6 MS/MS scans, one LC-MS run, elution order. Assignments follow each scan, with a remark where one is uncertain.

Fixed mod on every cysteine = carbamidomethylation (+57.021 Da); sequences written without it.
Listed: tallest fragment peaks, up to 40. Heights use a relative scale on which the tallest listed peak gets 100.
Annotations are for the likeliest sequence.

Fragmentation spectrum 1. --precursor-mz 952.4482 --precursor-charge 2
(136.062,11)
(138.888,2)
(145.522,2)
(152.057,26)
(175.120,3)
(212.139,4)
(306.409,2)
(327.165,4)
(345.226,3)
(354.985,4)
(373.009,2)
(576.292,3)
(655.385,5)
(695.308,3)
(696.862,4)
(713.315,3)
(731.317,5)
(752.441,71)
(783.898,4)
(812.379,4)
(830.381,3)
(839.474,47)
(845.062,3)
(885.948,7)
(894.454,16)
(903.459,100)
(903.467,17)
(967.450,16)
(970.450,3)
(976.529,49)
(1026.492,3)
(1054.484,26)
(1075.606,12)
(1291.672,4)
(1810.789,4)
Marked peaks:
m/z 175.120: y1 +R
m/z 345.226: y3 +GL
m/z 655.385: y6 +PNV
m/z 752.441: y7 +P
m/z 839.474: y8 +S
m/z 976.529: y9 +H
m/z 1075.606: y10 +V
m/z 1291.672: y12 +SE
m/z 696.862: y13^2+ +T
m/z 783.898: y15^2+ +SS
m/z 327.165: b4-98
m/z 731.317: b8-98
m/z 830.381: b9-98
m/z 967.450: b10-98
m/z 1054.484: b11-98
m/z 903.459: parent-98^2+
Assignment: GS[Phospho]ISSTSEVHSPPNVGLR
Estimated confidence: fairly confident
Also possible: GSIS[Phospho]STSEVHSPPNVGLR [doubtful]
These differ only in where the modification sits.
Elemental formula: C76H127N24O31P; Mass error: -1.0 ppm; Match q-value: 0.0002

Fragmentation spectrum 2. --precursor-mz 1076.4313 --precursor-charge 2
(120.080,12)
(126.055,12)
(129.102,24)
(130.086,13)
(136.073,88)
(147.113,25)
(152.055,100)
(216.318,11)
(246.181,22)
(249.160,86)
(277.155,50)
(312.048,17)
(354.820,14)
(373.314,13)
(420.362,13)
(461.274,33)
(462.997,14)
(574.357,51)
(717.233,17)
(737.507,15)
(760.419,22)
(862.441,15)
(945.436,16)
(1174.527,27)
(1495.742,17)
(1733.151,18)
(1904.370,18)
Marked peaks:
m/z 147.113: y1 +K
m/z 246.181: y2 +V
m/z 461.274: y5 +GSA
m/z 574.357: y6 +L
m/z 760.419: y8 +AD
m/z 277.155: b2 +YL
m/z 129.102: y1-18
m/z 130.086: y1-17
m/z 1174.527: y12-98
m/z 249.160: a2
m/z 136.073: immonium Y
Assignment: YLSADSGDADDS[Phospho]DADLGSAVK
Estimated confidence: leaning
Also possible: YLSADS[Phospho]GDADDSDADLGSAVK [doubtful]; YLS[Phospho]ADSGDADDSDADLGSAVK [doubtful]
These differ only in where the modification sits.

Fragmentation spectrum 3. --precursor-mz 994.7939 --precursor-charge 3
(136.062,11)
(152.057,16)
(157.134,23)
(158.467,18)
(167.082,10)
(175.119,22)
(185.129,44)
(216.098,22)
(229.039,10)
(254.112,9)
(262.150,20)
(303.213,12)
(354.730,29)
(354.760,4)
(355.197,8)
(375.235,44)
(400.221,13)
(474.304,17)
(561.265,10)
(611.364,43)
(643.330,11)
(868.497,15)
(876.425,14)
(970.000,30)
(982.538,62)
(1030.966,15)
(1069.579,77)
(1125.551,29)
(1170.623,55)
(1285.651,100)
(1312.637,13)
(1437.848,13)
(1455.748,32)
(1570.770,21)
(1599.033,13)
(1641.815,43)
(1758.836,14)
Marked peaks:
m/z 175.119: y1 +R
m/z 262.150: y2 +S
m/z 375.235: y3 +I
m/z 474.304: y4 +V
m/z 611.364: y5 +H
m/z 868.497: y8 +GSI
m/z 982.538: y10 +GG
m/z 1069.579: y11 +S
m/z 1170.623: y12 +T
m/z 1285.651: y13 +D
m/z 643.330: y13^2+
m/z 1455.748: y15 +GI
m/z 1570.770: y16 +D
m/z 1641.815: y17 +A
m/z 970.000: y20^2+ +PSL
m/z 185.129: b2 +AL
m/z 400.221: b4 +NT
m/z 157.134: a2
m/z 216.098: int. NT
Assignment: ALNTTDSSSS[Phospho]PSLADGIDTSGGGSIHVISR
Estimated confidence: tentative
Also possible: ALNTTDSS[Phospho]SSPSLADGIDTSGGGSIHVISR [doubtful]; ALNTTDSSS[Phospho]SPSLADGIDTSGGGSIHVISR [doubtful]; ALNTTDS[Phospho]SSSPSLADGIDTSGGGSIHVISR [doubtful]
These differ only in where the modification sits.

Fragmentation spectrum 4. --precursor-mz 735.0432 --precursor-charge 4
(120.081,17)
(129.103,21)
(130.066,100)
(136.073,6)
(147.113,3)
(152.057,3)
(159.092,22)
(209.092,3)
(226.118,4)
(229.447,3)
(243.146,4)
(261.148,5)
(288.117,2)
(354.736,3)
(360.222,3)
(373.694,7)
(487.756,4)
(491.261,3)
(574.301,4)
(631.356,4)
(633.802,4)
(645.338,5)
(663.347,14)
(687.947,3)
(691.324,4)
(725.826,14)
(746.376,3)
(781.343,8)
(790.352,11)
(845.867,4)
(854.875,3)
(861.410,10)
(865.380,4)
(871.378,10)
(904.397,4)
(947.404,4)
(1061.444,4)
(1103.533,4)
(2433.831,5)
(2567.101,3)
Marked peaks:
m/z 147.113: y1 +K
m/z 360.222: y3 +VN
m/z 631.356: y5 +RD
m/z 746.376: y6 +D
m/z 373.694: y6^2+
m/z 861.410: y7 +D
m/z 487.756: y8^2+ +I
m/z 1103.533: y9 +E
m/z 633.802: y10^2+ +Y
m/z 691.324: y11^2+ +D
m/z 243.146: b2 +KN
m/z 491.261: b4 +TF
m/z 663.347: b6 +TA
m/z 129.103: y1-18
m/z 725.826: y12-98^2+
m/z 790.352: y13-98^2+
m/z 854.875: y14-98^2+
m/z 226.118: b2-17
m/z 574.301: b5-18
m/z 645.338: b6-18
m/z 120.081: immonium F
m/z 159.092: immonium W
Assignment: KNTFTAWS[Phospho]DEES[Phospho]DYEIDDRDVNK
Estimated confidence: fairly confident
Also possible: KNTFT[Phospho]AWSDEES[Phospho]DYEIDDRDVNK [doubtful]
These differ only in where the modification sits.
Elemental formula: C118H175N31O53P2; Mass error: +0.3 ppm; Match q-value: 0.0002

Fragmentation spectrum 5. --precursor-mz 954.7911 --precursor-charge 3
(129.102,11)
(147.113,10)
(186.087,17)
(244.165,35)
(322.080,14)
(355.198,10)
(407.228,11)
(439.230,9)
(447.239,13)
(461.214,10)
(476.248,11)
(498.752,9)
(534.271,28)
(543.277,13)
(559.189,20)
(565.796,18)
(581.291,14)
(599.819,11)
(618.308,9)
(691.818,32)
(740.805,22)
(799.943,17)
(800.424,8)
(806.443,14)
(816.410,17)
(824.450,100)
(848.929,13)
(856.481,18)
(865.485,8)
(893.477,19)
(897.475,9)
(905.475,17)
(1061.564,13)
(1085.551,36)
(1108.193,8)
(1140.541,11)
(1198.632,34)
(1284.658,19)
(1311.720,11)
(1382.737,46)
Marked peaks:
m/z 147.113: y1 +K
m/z 244.165: y2 +P
m/z 824.450: y8
m/z 740.805: y14^2+
m/z 618.308: b6
m/z 816.410: b8 +PT
m/z 1085.551: b11 +PTA
m/z 543.277: b11^2+
m/z 1198.632: b12 +I
m/z 599.819: b12^2+
m/z 1311.720: b13 +L
m/z 129.102: y1-18
m/z 355.198: y3-18
m/z 806.443: y8-18
m/z 893.477: y9-98
m/z 447.239: y9-98^2+
m/z 1061.564: y11-98
m/z 691.818: y14-98^2+
m/z 498.752: b10-18^2+
m/z 534.271: b11-18^2+
m/z 322.080: int. PGS[Phospho]
m/z 581.291: int. PPGSLE
Assignment: KADTTTPTPTAILAPGS[Phospho]PAS[Phospho]PPGSLEPK
Estimated confidence: fairly confident
Elemental formula: C119H198N30O47P2; Mass error: +0.5 ppm; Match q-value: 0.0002

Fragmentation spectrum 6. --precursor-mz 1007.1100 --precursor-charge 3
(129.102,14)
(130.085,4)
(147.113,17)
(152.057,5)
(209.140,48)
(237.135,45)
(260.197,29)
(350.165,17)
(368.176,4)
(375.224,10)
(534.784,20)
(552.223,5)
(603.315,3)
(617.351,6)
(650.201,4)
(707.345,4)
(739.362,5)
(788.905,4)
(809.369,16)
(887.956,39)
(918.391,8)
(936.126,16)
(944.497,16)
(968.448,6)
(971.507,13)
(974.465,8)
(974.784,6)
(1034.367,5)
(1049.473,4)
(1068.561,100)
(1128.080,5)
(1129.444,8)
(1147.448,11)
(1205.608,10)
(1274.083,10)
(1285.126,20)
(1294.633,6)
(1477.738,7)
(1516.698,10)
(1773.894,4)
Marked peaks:
m/z 147.113: y1 +K
m/z 260.197: y2 +L
m/z 375.224: y3 +D
m/z 617.351: y5 +IE
m/z 971.507: y9
m/z 1068.561: y10 +P
m/z 534.784: y10^2+
m/z 1205.608: y11 +H
m/z 603.315: y11^2+
m/z 1477.738: y14 +SGQ
m/z 788.905: y15^2+ +V
m/z 887.956: y17^2+ +PT
m/z 944.497: y18^2+ +L
m/z 237.135: b2 +HV
m/z 368.176: b3 +M
m/z 650.201: b5 +S[Phospho]D
m/z 129.102: y1-18
m/z 130.085: y1-17
m/z 350.165: b3-18
m/z 552.223: b5-98
m/z 1034.367: b9-98
m/z 1147.448: b10-98
m/z 209.140: a2
Assignment: HVMS[Phospho]DS[Phospho]SLDLPTVSGQHPPAADIEDLK
Estimated confidence: tentative
Also possible: HVMS[Phospho]DSS[Phospho]LDLPTVSGQHPPAADIEDLK [tentative]; HVMSDS[Phospho]S[Phospho]LDLPTVSGQHPPAADIEDLK [doubtful]
These differ only in where the modification sits.

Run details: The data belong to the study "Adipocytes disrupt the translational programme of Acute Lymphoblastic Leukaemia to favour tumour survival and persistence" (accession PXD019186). Species: Homo sapiens. The study asks how bone marrow adipocytes change the signalling of acute lymphoblastic leukaemia cells. Nalm-6 cells were co-cultured with 3T3-L1 adipocytes or pre-adipocytes for 24 or 72 h, then profiled by label-free phosphoproteomics. There were two biological replicates per condition, each injected twice. The sample: strain: Nalm-6; material: leukaemia cells isolated from co-culture; health: acute lymphoblastic leukaemia; medium: RPMI 1640 with 10% FBS; extract: phosphopeptides (TiO2 enrichment). Digestion of the proteins employed trypsin. Tandem mass spectra were obtained on Q Exactive.